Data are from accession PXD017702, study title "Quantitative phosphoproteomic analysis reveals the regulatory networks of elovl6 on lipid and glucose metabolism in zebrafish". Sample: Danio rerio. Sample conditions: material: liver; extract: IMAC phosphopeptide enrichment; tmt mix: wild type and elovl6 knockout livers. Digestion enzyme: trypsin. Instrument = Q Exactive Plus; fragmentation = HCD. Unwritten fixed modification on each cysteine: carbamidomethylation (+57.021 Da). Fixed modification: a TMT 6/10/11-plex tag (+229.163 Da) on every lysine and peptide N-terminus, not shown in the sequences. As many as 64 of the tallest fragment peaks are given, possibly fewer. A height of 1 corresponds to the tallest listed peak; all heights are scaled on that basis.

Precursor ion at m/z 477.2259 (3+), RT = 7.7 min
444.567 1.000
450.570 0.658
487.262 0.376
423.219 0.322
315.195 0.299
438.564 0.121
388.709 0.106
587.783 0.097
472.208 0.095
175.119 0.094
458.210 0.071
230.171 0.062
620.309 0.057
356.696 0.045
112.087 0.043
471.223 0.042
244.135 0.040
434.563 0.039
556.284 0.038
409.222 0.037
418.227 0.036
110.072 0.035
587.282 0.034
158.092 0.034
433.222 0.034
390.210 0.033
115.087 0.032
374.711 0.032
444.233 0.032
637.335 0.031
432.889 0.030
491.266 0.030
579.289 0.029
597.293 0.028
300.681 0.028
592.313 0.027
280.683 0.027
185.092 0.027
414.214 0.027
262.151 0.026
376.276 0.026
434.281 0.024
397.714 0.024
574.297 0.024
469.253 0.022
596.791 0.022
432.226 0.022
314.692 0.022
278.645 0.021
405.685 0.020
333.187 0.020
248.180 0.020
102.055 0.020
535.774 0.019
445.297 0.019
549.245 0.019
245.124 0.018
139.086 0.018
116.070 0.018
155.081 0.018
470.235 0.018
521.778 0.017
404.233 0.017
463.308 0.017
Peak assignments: {"imm(E)": 102.055, "imm(R-NH3)": 112.087, "int(PG)": 155.081, "y1-NH3": 158.092, "y1": 175.119, "cleaved tag": 230.171, "y5++": 244.135, "y2-NH3": 245.124, "y2": 262.151, "y6-H3PO4++": 278.645, "y3": 333.187, "y7-H3PO4++": 356.696, "b5++": 388.709, "y4": 390.210, "b2": 404.233, "y7++": 405.685, "b6-H3PO4++": 423.219, "p-H3PO4+++": 444.567, "y5-H2O": 469.253, "y5-NH3": 470.235, "p-H2O+++": 471.223, "b6++": 472.208, "y5": 487.262, "b3": 491.266, "b9-H3PO4++": 535.774, "b8++": 549.245, "y6-H3PO4": 556.284, "b10-H3PO4++": 579.289, "a4": 592.313, "b4": 620.309}
Likeliest peptide: SSSERS[Phospho]PGASR (0.99)
Modifications: phosphorylation on S6 | Mass error: -0.2 ppm | Matched intensity: 57% | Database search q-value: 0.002 | Protein match: Spectrin beta chain (sptbn2, A0AB32TRJ9) | Order not shown by the fragments: S1-S2